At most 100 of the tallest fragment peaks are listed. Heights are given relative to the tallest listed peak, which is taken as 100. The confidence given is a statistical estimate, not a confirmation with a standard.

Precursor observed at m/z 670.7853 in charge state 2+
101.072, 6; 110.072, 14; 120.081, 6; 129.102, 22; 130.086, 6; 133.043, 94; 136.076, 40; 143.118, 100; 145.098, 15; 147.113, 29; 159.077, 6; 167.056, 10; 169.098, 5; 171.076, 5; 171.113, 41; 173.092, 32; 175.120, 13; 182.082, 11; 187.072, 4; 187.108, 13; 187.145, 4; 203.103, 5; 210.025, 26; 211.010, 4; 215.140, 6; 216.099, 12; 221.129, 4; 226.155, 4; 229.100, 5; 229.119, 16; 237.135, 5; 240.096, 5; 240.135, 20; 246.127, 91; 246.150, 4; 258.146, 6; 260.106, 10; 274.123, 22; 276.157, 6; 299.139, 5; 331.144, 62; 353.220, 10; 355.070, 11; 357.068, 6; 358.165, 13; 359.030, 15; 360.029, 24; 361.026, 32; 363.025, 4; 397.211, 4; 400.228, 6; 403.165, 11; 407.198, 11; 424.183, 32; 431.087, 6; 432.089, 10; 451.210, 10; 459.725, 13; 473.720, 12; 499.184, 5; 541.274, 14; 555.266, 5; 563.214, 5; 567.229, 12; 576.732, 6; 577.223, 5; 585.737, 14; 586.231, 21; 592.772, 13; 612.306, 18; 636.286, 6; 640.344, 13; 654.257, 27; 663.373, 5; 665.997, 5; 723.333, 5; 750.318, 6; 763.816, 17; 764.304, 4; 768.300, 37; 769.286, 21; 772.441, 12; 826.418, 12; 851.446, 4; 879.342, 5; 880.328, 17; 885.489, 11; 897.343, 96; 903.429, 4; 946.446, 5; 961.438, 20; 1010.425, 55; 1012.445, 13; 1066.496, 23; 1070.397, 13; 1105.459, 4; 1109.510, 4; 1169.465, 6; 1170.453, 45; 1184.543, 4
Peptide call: AVC[Carbamidomethyl]IENSC[Carbamidomethyl]MEK
Conf.: 0.99
Also possible: -
Mass error: -0.7 ppm; Explained intensity: 43%; Bond coverage: 9 of 10; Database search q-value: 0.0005; From protein: Periostin (POSTN, Q15063); Peptide ends: one end was not made by the enzyme; Order not fixed by the main ion series: A1-V2
Peaks accounted for:
| m/z | ion |
|---|---|
| 147.113 | y1 |
| 276.157 | y2 |
| 407.198 | y3 |
| 567.229 | y4 |
| 654.257 | y5 |
| 768.300 | y6 |
| 897.343 | y7 |
| 1010.425 | y8 |
| 1170.453 | y9 |
| 585.737 | y9++ |
| 171.113 | b2 |
| 331.144 | b3 |
| 129.102 | y1-H2O |
| 130.086 | y1-NH3 |
| 258.146 | y2-H2O |
| 879.342 | y7-H2O |
| 880.328 | y7-NH3 |
| 576.732 | y9-H2O++ |
| 577.223 | y9-NH3++ |
| 555.266 | b5-H2O |
| 143.118 | a2 |
| 403.165 | int(C[Carbamidomethyl]IE) |
| 133.043 | Imm-C(cam) |

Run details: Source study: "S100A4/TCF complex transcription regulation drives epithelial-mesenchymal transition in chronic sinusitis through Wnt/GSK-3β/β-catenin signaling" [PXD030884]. Sample origin: Homo sapiens. Sample details: material: nasal mucosa tissue; clinical group: chronic rhinosinusitis. Digestion protease: trypsin. Fragmentation: HCD; instrument: Q Exactive HF.